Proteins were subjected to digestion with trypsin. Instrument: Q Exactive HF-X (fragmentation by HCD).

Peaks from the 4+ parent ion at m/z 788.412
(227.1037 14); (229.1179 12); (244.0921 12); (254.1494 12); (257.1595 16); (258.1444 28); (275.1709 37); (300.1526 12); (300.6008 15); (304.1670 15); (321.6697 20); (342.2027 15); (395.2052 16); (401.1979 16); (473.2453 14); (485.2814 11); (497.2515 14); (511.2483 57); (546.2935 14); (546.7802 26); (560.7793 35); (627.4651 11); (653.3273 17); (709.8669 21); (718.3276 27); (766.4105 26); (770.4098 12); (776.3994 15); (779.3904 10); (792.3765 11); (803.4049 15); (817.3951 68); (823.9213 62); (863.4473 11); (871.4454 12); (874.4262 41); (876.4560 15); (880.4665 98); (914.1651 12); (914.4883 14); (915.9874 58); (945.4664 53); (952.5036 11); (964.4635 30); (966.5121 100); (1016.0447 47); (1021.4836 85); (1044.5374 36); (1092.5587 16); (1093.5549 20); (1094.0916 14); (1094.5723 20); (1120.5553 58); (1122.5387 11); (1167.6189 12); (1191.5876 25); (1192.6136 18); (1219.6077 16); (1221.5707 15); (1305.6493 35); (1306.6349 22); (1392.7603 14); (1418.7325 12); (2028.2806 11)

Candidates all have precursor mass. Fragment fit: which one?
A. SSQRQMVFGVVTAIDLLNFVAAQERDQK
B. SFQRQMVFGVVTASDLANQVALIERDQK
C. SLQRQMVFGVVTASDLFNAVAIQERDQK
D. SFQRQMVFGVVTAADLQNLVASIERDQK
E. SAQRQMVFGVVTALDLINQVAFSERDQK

Pick A, SSQRQMVFGVVTAIDLLNFVAAQERDQK.

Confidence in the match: almost certain, 99%
Marked peaks: y17++ 966.5121; y15++ 880.4665; b9+ 1021.4836; b7+ 817.3951; y14++ 823.9213; b10+ 1120.5553; y16++ 915.9874; b9++ 511.2483; y8+ 945.4664; y18++ 1016.0447; y7+ 874.4262; y2+ 275.1709; y9+ 1044.5374; b10++ 560.7793; y11+ 1305.6493; b8+ 964.4635; y2-NH3+ 258.1444; b6+ 718.3276; y13++ 766.4105; y12++ 709.8669; b20-H2O++ 1094.5723; a10+ M+1 1093.5549; y11++ 653.3273; b11+ 1219.6077; a10+ 1092.5587; y2-H2O+ 257.1595; internal VFG 304.1670; internal IDL 342.2027; y6+ 803.4049; b17-H2O++ 914.4883; y8++ 473.2453; y4+ 546.2935; y20++ 1094.0916; y12+ 1418.7325; internal ID 229.1179; internal DQ 244.0921; y21++ 1167.6189; internal AID 300.1526